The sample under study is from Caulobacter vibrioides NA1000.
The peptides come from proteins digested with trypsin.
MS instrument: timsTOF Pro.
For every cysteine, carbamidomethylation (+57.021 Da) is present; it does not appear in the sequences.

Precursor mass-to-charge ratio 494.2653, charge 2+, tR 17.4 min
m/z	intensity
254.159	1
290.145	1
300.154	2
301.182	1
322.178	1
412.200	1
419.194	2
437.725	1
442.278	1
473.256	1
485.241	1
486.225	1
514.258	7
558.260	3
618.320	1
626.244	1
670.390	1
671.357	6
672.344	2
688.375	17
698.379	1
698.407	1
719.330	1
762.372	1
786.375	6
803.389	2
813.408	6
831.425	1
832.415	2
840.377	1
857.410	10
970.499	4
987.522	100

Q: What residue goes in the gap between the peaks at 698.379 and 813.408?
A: Gap of 115.029 observed, consistent with residue mass 115.027 for aspartate (D).

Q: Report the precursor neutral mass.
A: Neutral mass: 986.516 Da; formula: (m/z − 1.00728) × 2.

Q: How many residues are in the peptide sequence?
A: Peptide length = 8 residues.

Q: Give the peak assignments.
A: y2 +DR = 290.145 | y3 +E = 419.194 | y5 +LR = 688.375 | y6 +D = 803.389 | y7(2+) +A = 437.725 | b3 +LAD = 300.154 | b6 +LRE = 698.379 | b7 +D = 813.408 | y4-NH3 = 558.260 | y5-NH3 = 671.357 | y6-NH3 = 786.375 | y7-NH3 = 857.410 | a6 = 670.390 | p = 987.522 | DLRE internal = 514.258

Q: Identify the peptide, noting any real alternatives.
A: LADLREDR
Match confidence: 0.99